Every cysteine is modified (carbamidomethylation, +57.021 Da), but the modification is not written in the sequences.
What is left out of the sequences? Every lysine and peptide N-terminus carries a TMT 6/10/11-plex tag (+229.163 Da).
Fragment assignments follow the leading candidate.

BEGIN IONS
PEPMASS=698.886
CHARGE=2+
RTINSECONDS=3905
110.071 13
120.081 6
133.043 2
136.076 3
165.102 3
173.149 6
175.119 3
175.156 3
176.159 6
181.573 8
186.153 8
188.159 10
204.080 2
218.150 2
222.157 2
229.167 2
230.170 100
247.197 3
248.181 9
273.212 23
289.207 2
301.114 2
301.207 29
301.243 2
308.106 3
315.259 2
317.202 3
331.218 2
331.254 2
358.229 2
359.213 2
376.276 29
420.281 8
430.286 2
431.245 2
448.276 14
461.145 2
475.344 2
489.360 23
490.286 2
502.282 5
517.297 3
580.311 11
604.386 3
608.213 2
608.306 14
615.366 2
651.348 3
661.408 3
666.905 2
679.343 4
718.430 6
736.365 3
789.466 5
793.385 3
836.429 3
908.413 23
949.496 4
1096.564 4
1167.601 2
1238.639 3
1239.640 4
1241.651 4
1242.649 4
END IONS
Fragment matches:
* 376.276 = y(1) +K
* 489.360 = y(2) +I
* 604.386 = y(3) +D
* 661.408 = y(4) +G
* 718.430 = y(5) +G
* 789.466 = y(6) +A
* 949.496 = y(7) +C
* 1096.564 = y(8) +F
* 301.207 = b(1) +A
* 448.276 = b(2) +F
* 608.306 = b(3) +C
* 679.343 = b(4) +A
* 736.365 = b(5) +G
* 793.385 = b(6) +G
* 908.413 = b(7) +D
* 273.212 = a(1)
* 420.281 = a(2)
* 580.311 = a(3)
* 651.348 = a(4)
* 301.114 = AGGD internal
* 308.106 = FC internal
* 120.081 = imm. F
* 133.043 = imm. C(cam)
* 230.170 = whole tag
Match: AFCAGGDIK - 99%
Modified residues: only the fixed ones; Elemental formula: C56[13C]8H103N13[15N]2O17S; Theoretical neutral mass: 1395.7586 Da; Share of listed intensity explained: 70%; Bond coverage: 8 of 8; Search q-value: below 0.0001; Source protein: 3-hydroxyisobutyryl-CoA hydrolase, mitochondrial (Hibch, Q8QZS1); Location: 92-100; Protein's organism: Mus musculus; Observed mass: 1395.757 Da; Stretches of unproven order: none

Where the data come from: The material is from Mus musculus. The sample: strain: C57BL/6J background; material: hippocampus; time: postnatal day 20; extract: total proteome (phospho-enrichment flow-through), high-pH reversed-phase fraction; tmt mix: 5 control and 5 Ndr1/2 double knockout hippocampi; fraction: high-pH fraction 4. Proteins were digested with trypsin. The measurements used Orbitrap Eclipse as the mass spectrometer and HCD for fragmentation.